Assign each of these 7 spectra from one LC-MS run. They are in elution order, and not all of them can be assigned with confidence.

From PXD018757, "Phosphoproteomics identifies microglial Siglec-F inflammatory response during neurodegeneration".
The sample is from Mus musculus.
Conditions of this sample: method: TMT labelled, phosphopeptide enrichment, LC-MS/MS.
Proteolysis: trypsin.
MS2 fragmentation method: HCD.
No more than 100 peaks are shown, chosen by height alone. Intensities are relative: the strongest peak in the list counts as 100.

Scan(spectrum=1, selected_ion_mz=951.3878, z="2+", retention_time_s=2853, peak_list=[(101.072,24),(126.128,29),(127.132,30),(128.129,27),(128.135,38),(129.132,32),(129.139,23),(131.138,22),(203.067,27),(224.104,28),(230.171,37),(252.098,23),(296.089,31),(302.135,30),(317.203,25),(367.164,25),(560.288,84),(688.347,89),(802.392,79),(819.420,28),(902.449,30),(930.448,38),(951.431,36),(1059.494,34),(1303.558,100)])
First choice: (tmt)-SNEQNQEEDAQS(ph)DV (99%)
Precursor mass error: +4.4 ppm
Bond coverage: 7 of 13
Peaks accounted for: 101.072: imm. Q, 126.128: tag reporter, 127.132: tag reporter, 128.129: tag reporter, 128.135: tag reporter, 129.132: tag reporter, 129.139: tag reporter, 131.138: tag reporter, 230.171: intact tag, 302.135: y3-H3PO4, 317.203: b1, 560.288: b3, 688.347: b4, 802.392: b5, 902.449: a6, 930.448: b6, 1059.494: b7, 1303.558: b9

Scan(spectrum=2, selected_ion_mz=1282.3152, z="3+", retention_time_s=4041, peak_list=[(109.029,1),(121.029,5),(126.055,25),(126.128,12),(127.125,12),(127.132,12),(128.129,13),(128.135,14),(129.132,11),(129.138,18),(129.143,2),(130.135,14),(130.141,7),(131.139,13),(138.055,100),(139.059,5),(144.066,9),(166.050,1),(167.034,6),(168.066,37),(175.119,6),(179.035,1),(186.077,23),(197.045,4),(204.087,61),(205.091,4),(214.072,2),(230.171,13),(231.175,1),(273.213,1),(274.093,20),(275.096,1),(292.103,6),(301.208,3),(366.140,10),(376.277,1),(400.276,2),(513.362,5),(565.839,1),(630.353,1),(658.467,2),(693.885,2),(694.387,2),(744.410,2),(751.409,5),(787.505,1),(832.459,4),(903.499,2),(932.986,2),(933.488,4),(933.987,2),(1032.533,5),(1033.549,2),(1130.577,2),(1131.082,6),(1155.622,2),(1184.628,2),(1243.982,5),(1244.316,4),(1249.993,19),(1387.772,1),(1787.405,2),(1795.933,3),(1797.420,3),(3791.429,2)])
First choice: (tmt)-AK(tmt)EVENEQTPVS(ph)EPEEEK(tmt)GSQPGPPVER at M+1 (70%); or (tmt)-AK(tmt)EVENEQT(ph)PVSEPEEEK(tmt)GSQPGPPVER at M+1 (5%); or (tmt)-AK(tmt)EVENEQTPVS(ph)EPEEEK(tmt)GSQ(deam)PGPPVER (5%)
Peaks accounted for, taking the likeliest candidate: 126.128: tag reporter, 127.125: tag reporter, 127.132: tag reporter, 128.129: tag reporter, 128.135: tag reporter, 129.132: tag reporter, 129.138: tag reporter, 129.143: tag reporter, 130.135: tag reporter, 130.141: tag reporter, 131.139: tag reporter, 175.119: y1, 230.171: intact tag, 231.175: intact tag+i, 273.213: a1, 301.208: b1, 658.467: b2, 693.885: b8^2, 694.387: b8^2+i, 744.410: b9^2, 751.409: y7, 787.505: b3, 932.986: y15^2, 933.488: y15^2+i, 933.987: y15^2+2i

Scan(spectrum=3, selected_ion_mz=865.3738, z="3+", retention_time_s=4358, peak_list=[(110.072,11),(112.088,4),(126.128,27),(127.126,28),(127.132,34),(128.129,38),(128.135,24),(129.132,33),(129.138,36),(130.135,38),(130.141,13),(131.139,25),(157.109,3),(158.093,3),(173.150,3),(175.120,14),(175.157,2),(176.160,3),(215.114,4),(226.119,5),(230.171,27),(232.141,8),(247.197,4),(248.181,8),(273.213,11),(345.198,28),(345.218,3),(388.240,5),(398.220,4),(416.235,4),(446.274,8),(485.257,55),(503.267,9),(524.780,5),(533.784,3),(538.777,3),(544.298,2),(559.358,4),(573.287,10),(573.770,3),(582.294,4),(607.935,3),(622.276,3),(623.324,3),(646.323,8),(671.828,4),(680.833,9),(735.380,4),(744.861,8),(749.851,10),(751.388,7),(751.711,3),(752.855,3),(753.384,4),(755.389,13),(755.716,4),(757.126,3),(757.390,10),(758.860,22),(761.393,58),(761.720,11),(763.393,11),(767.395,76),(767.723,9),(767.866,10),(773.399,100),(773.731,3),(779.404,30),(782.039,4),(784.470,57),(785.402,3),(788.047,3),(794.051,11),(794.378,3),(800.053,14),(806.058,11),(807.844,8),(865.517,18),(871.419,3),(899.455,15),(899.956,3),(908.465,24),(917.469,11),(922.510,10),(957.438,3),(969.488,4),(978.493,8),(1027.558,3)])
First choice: (tmt)-DAS(ph)PGRGSHS(ph)QSSS(ph)PGALTLGR (30%); or (tmt)-DAS(ph)PGRGSHSQSS(ph)S(ph)PGALTLGR (20%); or (tmt)-DAS(ph)PGRGSHSQS(ph)SS(ph)PGALTLGR (20%); or (tmt)-DASPGRGS(ph)HS(ph)QSSS(ph)PGALTLGR (5%)
Peaks accounted for, taking the likeliest candidate: 110.072: imm. H, 112.088: imm. R-NH3, 126.128: tag reporter, 127.126: tag reporter, 127.132: tag reporter, 128.129: tag reporter, 128.135: tag reporter, 129.132: tag reporter, 129.138: tag reporter, 130.135: tag reporter, 130.141: tag reporter, 131.139: tag reporter, 157.109: y1-H2O, 158.093: y1-NH3, 175.120: y1, 215.114: y2-NH3, 226.119: int PGA, 230.171: intact tag, 232.141: y2, 345.198: b1, 388.240: a2, 416.235: b2, 446.274: y4, 485.257: b3-H3PO4, 538.777: b9-H3PO4^2, 559.358: y5, 622.276: b10-H3PO4^2, 784.470: y8, 1027.558: y11-H3PO4

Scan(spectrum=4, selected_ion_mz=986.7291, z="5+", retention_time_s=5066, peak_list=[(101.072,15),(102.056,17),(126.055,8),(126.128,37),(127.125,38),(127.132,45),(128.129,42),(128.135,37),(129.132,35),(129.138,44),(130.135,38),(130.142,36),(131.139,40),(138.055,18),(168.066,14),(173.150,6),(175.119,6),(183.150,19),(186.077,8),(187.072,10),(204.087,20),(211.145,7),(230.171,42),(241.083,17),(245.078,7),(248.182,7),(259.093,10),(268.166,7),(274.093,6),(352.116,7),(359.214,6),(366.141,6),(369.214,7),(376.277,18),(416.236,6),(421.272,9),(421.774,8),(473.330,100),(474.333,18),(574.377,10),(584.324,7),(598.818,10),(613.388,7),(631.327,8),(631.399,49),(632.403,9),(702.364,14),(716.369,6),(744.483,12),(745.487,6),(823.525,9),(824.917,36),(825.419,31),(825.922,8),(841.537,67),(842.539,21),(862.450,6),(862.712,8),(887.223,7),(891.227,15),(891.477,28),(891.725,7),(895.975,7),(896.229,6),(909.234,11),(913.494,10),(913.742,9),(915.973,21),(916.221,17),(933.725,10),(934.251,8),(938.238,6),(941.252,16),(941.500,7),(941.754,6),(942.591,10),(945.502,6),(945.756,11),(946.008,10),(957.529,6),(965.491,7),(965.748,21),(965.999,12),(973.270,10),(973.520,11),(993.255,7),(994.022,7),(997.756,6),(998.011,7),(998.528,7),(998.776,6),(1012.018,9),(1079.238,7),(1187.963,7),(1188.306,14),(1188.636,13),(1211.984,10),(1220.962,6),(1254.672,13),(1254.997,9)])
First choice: (tmt)-ENSAAPSPGRPQSAS(ph)PAK(tmt)EEQK(tmt)SETLVNAQQTPLGTPK(tmt) at M+2 (75%); or (tmt)-ENSAAPSPGRPQS(ph)ASPAK(tmt)EEQK(tmt)SETLVNAQQTPLGTPK(tmt) at M+2 (10%)
Peaks accounted for, taking the likeliest candidate: 101.072: imm. Q, 102.056: imm. E, 126.128: tag reporter, 127.125: tag reporter, 127.132: tag reporter, 128.129: tag reporter, 128.135: tag reporter, 129.132: tag reporter, 129.138: tag reporter, 130.135: tag reporter, 130.142: tag reporter, 131.139: tag reporter, 230.171: intact tag, 268.166: int PLG, 359.214: b1, 369.214: int TPLG, 376.277: y1, 421.272: y6^2, 421.774: y6^2+i, 473.330: y2, 474.333: y2+i, 574.377: y3, 598.818: b10^2, 613.388: y4-H2O, 631.327: b4, 631.399: y4, 632.403: y4+i, 702.364: b5, 744.483: y5, 745.487: y5+i, 823.525: y6-H2O, 824.917: b15-H3PO4^2, 825.419: b15-H3PO4^2+i, 825.922: b15-H3PO4^2+2i, 841.537: y6, 842.539: y6+i, 942.591: y7, 965.491: b8-H2O

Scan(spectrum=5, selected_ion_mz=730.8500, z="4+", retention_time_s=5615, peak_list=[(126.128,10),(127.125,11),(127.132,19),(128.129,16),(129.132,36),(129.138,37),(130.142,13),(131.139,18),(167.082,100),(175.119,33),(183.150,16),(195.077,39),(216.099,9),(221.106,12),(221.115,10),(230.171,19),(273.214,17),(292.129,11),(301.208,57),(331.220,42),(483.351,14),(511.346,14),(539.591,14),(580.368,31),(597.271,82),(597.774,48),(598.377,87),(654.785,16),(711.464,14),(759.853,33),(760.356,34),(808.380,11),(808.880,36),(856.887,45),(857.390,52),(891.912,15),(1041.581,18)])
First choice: (tmt)-APISLSQDPS(ph)PPLN(deam)GSTTSC(cam)GPDRR (90%)
Precursor mass error: +2.5 ppm
Bond coverage: 12 of 24
Peaks accounted for: 126.128: tag reporter, 127.125: tag reporter, 127.132: tag reporter, 128.129: tag reporter, 129.132: tag reporter, 129.138: tag reporter, 130.142: tag reporter, 131.139: tag reporter, 175.119: y1, 216.099: int SQ, 230.171: intact tag, 273.214: a1, 301.208: b1, 331.220: y2, 483.351: a3, 511.346: b3, 580.368: b4-H2O, 597.271: y11^2, 597.774: y11^2+i, 598.377: b4, 654.785: y12^2, 711.464: b5, 759.853: y14^2, 760.356: y6, 808.380: y15^2, 1041.581: b8

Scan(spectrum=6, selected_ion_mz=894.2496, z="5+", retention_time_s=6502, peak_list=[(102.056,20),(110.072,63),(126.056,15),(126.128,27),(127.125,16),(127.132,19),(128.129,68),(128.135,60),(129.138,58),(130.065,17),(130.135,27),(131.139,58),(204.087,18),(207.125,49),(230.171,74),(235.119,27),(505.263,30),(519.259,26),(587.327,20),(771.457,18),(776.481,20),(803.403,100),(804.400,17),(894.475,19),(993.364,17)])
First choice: (tmt)-IEDSEPHIPLIDDTDAEDDAPTK(tmt)RNSS(ph)PPPSPNK(tmt) at M+2 (35%); or (tmt)-IEDSEPHIPLIDDTDAEDDAPTK(tmt)RNS(ph)SPPPSPNK(tmt) at M+2 (10%); or (tmt)-IEDSEPHIPLIDDT(ph)DAEDDAPTK(tmt)RNSSPPPSPNK(tmt) at M+2 (5%); or (tmt)-IEDSEPHIPLIDDTDAEDDAPT(ph)K(tmt)RNSSPPPSPNK(tmt) at M+2 (5%)
Peaks accounted for, taking the likeliest candidate: 102.056: imm. E, 110.072: imm. H, 126.128: tag reporter, 127.125: tag reporter, 127.132: tag reporter, 128.129: tag reporter, 128.135: tag reporter, 129.138: tag reporter, 130.135: tag reporter, 131.139: tag reporter, 207.125: int PH-CO, 230.171: intact tag, 235.119: int PH, 519.259: b7^2, 587.327: b3, 771.457: y5, 803.403: b5, 804.400: b5+i

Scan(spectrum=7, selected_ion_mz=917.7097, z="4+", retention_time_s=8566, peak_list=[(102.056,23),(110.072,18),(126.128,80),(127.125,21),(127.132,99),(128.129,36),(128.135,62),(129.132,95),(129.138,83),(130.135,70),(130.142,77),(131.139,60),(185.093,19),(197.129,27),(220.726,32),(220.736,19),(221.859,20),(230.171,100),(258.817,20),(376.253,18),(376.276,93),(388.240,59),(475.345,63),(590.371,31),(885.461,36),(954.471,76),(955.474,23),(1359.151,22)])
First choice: (tmt)-SAPPAGDEPLAETESESEAELAGFS(ph)PVVDVK(tmt) at M+1 (40%); or (tmt)-SAPPAGDEPLAETESES(ph)EAELAGFSPVVDVK(tmt) at M+1 (5%); or (tmt)-SAPPAGDEPLAETES(ph)ESEAELAGFSPVVDVK(tmt) at M+1 (5%)
Peaks accounted for, taking the likeliest candidate: 102.056: imm. E, 126.128: tag reporter, 127.125: tag reporter, 127.132: tag reporter, 128.129: tag reporter, 128.135: tag reporter, 129.132: tag reporter, 129.138: tag reporter, 130.135: tag reporter, 130.142: tag reporter, 131.139: tag reporter, 197.129: int PV, 230.171: intact tag, 376.276: y1, 388.240: b2, 475.345: y2, 590.371: y3, 954.471: b8, 955.474: b8+i